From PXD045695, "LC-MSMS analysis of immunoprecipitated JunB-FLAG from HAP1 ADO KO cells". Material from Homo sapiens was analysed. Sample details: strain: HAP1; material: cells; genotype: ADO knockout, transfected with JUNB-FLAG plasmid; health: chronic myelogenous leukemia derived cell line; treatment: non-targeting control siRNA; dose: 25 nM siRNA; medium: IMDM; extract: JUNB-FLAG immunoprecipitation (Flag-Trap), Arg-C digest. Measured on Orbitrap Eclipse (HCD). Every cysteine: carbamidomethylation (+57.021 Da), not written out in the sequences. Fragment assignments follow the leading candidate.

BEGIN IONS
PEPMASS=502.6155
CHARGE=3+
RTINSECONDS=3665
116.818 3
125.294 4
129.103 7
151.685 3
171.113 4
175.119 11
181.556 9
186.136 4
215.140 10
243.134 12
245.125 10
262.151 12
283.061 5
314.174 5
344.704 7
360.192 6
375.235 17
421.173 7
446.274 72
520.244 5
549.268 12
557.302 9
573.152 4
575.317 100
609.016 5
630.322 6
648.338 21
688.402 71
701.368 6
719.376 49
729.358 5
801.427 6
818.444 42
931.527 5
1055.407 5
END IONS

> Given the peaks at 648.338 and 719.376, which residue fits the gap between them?
Here the gap is 71.038, a match for alanine (A) with its residue mass of 71.037.

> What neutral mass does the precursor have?
1504.825 Da; that is (m/z − 1.00728) times 3.

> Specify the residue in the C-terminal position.
Residue: arginine (R).

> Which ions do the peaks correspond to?
175.119,y1
262.151,y2
375.235,y3
446.274,y4
575.317,y5
688.402,y6
344.704,y6++
171.113,b2
648.338,b6
719.376,b7
360.192,b7++
818.444,b8
931.527,b9
245.125,y2-NH3
557.302,y5-H2O
630.322,b6-H2O
701.368,b7-H2O
215.140,internal LE-CO
243.134,internal LE
314.174,internal LEA
421.173,internal SFDA

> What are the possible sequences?
1. VAKSFDAVLEALSR - 99%

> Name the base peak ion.
m/z 575.317 corresponds to y5, i.e. the last 5 residues (EALSR), charge 1+.

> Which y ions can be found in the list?
y1, y2, y3, y4, y5 and y6.

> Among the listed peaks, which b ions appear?
b2, b6, b7, b8 and b9.

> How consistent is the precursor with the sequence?
Taking 502.6156 as the calculated m/z, the error equals -0.2 ppm.